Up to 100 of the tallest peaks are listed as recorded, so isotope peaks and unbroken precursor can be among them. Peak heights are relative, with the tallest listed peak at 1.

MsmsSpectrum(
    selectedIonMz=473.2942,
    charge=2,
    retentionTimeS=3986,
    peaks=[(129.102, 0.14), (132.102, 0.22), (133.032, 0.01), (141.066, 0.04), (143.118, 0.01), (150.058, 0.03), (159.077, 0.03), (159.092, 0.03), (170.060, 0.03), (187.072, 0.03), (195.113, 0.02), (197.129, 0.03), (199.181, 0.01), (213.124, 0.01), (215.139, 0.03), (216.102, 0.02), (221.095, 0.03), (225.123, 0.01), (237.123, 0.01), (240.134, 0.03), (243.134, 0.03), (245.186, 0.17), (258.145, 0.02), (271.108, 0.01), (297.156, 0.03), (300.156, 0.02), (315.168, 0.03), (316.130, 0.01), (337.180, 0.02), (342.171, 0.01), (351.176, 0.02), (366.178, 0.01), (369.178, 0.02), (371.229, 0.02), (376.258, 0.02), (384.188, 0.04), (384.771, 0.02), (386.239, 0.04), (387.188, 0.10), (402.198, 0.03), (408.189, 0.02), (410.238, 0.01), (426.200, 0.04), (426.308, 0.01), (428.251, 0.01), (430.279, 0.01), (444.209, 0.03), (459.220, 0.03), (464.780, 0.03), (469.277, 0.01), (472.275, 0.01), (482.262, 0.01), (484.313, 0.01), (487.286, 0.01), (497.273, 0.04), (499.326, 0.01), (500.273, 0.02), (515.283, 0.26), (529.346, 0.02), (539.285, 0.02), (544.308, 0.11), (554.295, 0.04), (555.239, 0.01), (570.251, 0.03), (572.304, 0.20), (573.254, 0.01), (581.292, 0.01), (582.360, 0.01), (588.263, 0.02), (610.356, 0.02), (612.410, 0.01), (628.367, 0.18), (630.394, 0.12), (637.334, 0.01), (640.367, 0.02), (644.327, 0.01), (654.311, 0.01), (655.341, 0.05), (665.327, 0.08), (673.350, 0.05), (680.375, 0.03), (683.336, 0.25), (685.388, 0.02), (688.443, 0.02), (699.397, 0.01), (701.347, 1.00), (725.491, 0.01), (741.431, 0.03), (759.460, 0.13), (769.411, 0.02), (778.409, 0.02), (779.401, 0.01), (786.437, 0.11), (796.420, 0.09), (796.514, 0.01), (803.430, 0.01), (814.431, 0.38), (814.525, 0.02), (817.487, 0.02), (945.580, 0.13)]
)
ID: KEIKLLAM [90%]
PTMs: none | Chemical formula: C43H80N10O11S | Calculated monoisotopic mass: 944.5729 Da | Mass error: +1.0 ppm | Explained intensity: 7% | Bonds covered: 7 of 7 | Observed mass: 944.574 Da | Stretches of unproven order: none
Peak identities: y1+ 150.058; y2+ 221.095; b2-H2O+ 240.134; b2+ 258.145; b3+ 371.229; precursor-NH3++ 464.780; b4+ 499.326; b5+ 612.410; y6+ 688.443; b6+ 725.491; y7+ 817.487; precursor+ 945.580

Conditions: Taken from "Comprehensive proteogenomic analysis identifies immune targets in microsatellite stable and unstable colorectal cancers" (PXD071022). Sample origin: Homo sapiens. Recorded for this sample: material: primary tumor tissue (large intestine); clinical group: colorectal adenocarcinoma; extract: HLA class I peptides (W6/32 immunoprecipitation). Was there a digestion step? No, the peptides were measured without protease treatment. Instrument = Orbitrap Ascend.